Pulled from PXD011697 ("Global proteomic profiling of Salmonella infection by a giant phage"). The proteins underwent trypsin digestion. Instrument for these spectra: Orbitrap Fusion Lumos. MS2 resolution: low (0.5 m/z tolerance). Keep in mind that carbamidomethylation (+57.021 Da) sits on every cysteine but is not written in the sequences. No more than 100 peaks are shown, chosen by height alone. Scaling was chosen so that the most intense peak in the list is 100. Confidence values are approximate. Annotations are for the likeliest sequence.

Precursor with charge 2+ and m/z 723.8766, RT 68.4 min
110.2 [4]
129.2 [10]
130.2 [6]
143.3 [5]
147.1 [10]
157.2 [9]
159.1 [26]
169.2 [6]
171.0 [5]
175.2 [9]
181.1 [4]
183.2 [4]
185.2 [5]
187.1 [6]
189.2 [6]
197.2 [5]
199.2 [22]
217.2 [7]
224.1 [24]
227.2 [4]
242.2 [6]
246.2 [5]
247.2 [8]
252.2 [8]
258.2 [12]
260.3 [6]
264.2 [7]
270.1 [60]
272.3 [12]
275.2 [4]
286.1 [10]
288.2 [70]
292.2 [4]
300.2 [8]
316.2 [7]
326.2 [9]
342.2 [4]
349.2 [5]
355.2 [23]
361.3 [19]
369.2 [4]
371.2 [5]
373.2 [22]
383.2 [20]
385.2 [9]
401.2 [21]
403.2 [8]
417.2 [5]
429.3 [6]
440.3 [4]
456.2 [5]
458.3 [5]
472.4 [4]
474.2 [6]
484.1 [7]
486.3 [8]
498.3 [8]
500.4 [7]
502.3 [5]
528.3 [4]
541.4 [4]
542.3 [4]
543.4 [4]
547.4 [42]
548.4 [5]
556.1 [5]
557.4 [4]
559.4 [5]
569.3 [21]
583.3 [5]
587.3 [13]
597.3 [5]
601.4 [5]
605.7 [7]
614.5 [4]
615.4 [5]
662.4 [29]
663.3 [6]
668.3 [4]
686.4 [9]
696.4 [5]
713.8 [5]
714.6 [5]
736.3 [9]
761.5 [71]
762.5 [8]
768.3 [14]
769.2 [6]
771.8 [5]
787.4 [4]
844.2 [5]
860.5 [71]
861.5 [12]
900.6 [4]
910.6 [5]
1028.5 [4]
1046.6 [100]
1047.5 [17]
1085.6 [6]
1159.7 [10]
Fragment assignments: y1 +K = 147.1, y3 +TI = 361.3, y5 +GE = 547.4, y6 +D = 662.4, y7 +V = 761.5, y8 +V = 860.5, y9 +W = 1046.6, y10 +I = 1159.7, b2 +ES = 217.2, b3 +A = 288.2, b4 +I = 401.2, b5 +W = 587.3, b6 +V = 686.4, b8 +VD = 900.6, y1-H2O = 129.2, y2-H2O = 242.2, y9-H2O = 1028.5, b2-H2O = 199.2, b3-H2O = 270.1, b4-H2O = 383.2, b5-H2O = 569.3, b6-H2O = 668.3, a4 = 373.2, a5 = 559.4, immonium W = 159.1, y5 13C = 548.4, y6 13C = 663.3, y7 13C = 762.5, y8 13C = 861.5, y9 13C = 1047.5
Candidate: ESAIWVVDGETIK, confident
Mods: none
Elemental formula: C65H103N15O22
Calculated mass: 1445.7402 Da
Mass error: -1.1 ppm
Share of listed intensity explained: 62%
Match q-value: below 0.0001